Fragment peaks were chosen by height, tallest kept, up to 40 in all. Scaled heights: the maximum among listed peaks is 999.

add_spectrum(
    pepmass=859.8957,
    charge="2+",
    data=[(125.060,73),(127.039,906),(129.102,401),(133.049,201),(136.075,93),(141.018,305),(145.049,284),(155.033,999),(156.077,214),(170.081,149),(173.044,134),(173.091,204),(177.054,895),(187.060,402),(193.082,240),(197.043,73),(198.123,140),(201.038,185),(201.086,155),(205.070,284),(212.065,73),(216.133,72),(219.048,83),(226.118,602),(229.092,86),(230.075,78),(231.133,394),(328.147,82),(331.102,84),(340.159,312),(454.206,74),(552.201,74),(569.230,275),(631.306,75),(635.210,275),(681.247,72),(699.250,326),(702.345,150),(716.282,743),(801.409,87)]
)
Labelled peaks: y6 716.28 | b2 +EA 201.09 | b7 631.31 | b8 +A 702.35 | b9 +V 801.41 | y6-NH3 699.25 | a2 173.09
Sequence: EAASKGSAVTTPQNNDE 0.80
Precursor neutral mass: 1717.777 Da

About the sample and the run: The biological source of the sample is Aspergillus niger. The sample: extract: tryptic peptides. Enzyme: trypsin. Instrument: Q Exactive.